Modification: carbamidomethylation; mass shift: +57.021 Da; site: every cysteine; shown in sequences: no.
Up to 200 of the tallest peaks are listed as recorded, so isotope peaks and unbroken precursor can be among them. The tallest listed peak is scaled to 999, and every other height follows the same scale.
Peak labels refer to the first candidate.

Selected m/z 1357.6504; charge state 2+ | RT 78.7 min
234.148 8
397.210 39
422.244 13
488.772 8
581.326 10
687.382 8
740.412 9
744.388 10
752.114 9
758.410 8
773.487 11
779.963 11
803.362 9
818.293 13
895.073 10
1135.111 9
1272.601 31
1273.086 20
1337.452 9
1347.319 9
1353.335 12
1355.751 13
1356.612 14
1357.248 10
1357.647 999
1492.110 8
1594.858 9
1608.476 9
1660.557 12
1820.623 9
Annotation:
y2	234.148
y3	397.210
y5	581.326
y6	744.388
y22^2	1272.601
p^2	1357.647
Proposed peptides:
#1 AVPAEPMSWEVSEELSDLYAIYSK (low)
Observed mass: 2713.286 Da

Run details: Sample species: Arabidopsis thaliana. Proteins were proteolysed with trypsin. The experiment used maXis as its mass spectrometer.